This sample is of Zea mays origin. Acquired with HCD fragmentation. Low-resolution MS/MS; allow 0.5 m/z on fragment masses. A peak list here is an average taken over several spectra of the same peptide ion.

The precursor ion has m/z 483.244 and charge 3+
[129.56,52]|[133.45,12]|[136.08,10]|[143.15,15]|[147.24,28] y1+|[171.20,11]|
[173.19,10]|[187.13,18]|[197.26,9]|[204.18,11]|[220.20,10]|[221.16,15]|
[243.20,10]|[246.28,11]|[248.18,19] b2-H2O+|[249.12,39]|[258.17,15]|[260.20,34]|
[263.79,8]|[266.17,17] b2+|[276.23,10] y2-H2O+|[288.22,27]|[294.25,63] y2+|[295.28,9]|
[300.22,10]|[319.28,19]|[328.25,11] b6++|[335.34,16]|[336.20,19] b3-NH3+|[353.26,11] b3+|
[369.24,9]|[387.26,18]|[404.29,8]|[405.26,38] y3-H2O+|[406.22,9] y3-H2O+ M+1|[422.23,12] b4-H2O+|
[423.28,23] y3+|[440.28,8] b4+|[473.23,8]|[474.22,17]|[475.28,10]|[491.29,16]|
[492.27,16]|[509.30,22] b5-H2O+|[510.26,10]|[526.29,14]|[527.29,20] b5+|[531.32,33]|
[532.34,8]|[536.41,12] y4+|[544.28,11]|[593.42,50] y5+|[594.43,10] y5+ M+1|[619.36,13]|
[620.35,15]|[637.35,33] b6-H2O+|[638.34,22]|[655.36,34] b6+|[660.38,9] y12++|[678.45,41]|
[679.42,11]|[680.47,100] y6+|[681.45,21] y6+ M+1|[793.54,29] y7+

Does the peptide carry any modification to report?
Nope.

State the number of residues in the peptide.
The peptide is 13 residues long.

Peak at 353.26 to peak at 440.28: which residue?
A residue mass of 87.03, that of serine (S), matches the observed gap of 87.02.

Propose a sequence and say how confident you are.
* QHSSSQLSGLEFK (confident)

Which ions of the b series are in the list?
b2, b3, b4, b5 and b6.